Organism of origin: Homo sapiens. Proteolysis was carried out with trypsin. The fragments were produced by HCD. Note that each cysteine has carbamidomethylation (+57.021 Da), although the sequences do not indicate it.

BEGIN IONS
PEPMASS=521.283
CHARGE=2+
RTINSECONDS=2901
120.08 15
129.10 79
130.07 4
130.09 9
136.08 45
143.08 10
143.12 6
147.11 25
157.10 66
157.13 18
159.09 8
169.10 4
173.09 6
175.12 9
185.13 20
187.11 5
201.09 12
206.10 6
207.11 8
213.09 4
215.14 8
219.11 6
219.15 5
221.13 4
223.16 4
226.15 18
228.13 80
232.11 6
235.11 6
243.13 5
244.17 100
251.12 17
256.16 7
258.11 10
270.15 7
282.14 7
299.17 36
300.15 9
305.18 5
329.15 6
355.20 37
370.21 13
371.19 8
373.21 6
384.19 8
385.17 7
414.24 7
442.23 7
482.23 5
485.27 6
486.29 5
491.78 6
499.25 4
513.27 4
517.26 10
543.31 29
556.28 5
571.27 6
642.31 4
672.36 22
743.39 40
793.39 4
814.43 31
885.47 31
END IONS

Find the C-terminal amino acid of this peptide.
That is lysine (K).

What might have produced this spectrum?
{"(+43.01)-LAAAEGLEPK": 0.99}

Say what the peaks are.
  147.11 y1
  244.17 y2
  373.21 y3
  486.29 y4
  543.31 y5
  672.36 y6
  743.39 y7
  814.43 y8
  885.47 y9
  157.10 b1
  228.13 b2
  299.17 b3
  370.21 b4
  499.25 b5
  556.28 b6
  130.09 y1-17
  226.15 y2-18
  355.20 y3-18
  129.10 a1
  143.08 int. AA
  173.09 int. AE-28
  201.09 int. AE
  215.14 int. LE-28
  243.13 int. LE
  258.11 int. AEG
  282.14 int. EGL-18
  300.15 int. EGL
  329.15 int. AAEG
  371.19 int. AEGL

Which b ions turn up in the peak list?
b1, b2, b3, b4, b5 and b6.

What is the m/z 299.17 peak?
The peak at m/z 299.17 is b3: the first 3 residues (LAA), charge 1+.

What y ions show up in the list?
y1, y2, y3, y4, y5, y6, y7, y8 and y9.